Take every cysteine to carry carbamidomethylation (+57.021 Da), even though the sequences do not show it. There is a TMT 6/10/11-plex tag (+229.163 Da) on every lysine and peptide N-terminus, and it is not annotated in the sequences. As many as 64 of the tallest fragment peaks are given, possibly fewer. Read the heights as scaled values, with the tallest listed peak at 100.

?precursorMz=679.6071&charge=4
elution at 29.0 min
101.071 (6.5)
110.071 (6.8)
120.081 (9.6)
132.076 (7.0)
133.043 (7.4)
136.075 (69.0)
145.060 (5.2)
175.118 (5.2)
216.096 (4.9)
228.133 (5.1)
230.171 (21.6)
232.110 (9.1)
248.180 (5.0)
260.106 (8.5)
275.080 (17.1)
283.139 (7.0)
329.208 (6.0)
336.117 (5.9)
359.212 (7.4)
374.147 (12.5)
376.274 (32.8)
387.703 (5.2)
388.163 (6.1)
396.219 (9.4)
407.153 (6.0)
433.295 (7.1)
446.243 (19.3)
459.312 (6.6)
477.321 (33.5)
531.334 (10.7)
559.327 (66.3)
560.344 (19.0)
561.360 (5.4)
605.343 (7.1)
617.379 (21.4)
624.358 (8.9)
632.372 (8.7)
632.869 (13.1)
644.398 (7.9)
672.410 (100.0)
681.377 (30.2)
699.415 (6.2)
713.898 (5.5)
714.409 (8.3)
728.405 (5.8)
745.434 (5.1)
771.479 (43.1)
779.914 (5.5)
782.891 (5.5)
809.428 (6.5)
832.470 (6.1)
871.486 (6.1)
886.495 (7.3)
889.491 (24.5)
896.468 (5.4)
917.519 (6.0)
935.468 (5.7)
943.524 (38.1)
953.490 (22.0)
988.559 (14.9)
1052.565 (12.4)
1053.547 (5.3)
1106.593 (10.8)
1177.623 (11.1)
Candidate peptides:
* ESILVN[+0.9840]GYALNCVVGSQGM[+15.9949]TK [98%]
Modified residues: deamidation on N6 and oxidation on M19; Chemical formula: C111[13C]8H197N27[15N]2O38S2; Theoretical neutral mass: 2714.4025 Da; Bond coverage: 17 of 20; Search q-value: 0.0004; Source protein: T-complex protein 1 subunit alpha (TCP1, Q5ZMG9); Residues: 210-230; Organism: Gallus gallus
Fragment annotation: Q immonium at 101.071; C(cam) immonium at 133.043; Y immonium at 136.075; int. GS at 145.060; int. SQ at 216.096; int. LN at 228.133; intact tag at 230.171; int. CV-CO at 232.110; int. CV at 260.106; int. NC at 275.080; int. N[+0.9840]GY at 336.117; b1 at 359.212; int. NCV at 374.147; y1 at 376.274; int. LNC at 388.163; y5-H2O 2+ at 396.219; int. N[+0.9840]GYA at 407.153; b2 at 446.243; y2-H2O at 459.312; y2 at 477.321; a3 at 531.334; b3 at 559.327; y4-CH4SO at 617.379; y3 at 624.358; b4 at 672.410; y4 at 681.377; y5-CH4SO at 745.434; b5 at 771.479; y5 at 809.428; y6-CH4SO at 832.470; b6 at 886.495; y7-CH4SO at 889.491; y6 at 896.468; y7-H2O at 935.468; b7 at 943.524; y7 at 953.490; y8-CH4SO at 988.559; y8 at 1052.565; b8 at 1106.593; b9 at 1177.623

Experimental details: The biological material was derived from Gallus gallus. Sample details: strain: specific-pathogen-free chicken; material: bursa of Fabricius; fraction: 5. The proteins had been digested by trypsin. Fragmentation: HCD; instrument: Q Exactive Plus.